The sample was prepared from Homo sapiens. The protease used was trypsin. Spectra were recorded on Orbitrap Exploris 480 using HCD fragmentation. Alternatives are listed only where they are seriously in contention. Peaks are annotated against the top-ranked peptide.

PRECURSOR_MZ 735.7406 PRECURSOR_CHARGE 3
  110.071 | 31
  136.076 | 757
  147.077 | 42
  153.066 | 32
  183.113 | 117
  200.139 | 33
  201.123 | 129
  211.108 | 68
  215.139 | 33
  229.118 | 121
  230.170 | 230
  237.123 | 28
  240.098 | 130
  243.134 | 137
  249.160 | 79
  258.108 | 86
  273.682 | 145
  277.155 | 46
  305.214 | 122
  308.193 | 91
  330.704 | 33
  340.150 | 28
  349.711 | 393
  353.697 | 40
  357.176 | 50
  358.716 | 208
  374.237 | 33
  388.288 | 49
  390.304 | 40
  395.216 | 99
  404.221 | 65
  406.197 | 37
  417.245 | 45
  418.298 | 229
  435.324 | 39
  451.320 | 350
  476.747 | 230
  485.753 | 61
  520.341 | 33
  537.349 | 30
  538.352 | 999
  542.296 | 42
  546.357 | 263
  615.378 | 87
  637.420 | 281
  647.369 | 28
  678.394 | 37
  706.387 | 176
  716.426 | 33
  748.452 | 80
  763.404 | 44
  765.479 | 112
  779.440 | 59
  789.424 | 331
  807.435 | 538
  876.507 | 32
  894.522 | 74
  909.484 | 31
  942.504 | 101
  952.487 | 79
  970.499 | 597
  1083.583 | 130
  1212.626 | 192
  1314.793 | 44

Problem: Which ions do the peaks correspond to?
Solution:
y1 +K[TMTpro] 451.320
y2 +S 538.352
y3 +V 637.420
y4 +Q 765.479
y5 +E 894.522
b1 +[TMTpro]-L 418.298
b2 +Q 546.357
b3 +C[Carbamidomethyl] 706.387
b4 +T 807.435
b5 +Y 970.499
b6 +I 1083.583
b7 +E 1212.626
y2-18 520.341
y4-17 748.452
y4-18^2+ 374.237
y5-18 876.507
b4-18 789.424
b5-18 952.487
a1 390.304
a3 678.394
a4 779.440
a5 942.504
internal EV-28 201.123
internal EV-18 211.108
internal IE-28 215.139
internal EV 229.118
internal EQ-18 240.098
internal IE 243.134
internal YI-28 249.160
internal EQ 258.108
internal YI 277.155
internal VEQ 357.176
internal YIE 406.197
imm(Y) 136.076
whole tag 305.214

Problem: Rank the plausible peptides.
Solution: [TMTpro]-LQC[Carbamidomethyl]TYIEVEQVSK[TMTpro], 99%

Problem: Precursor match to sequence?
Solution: Using the theoretical m/z of 735.7409, one obtains an error of -0.4 ppm.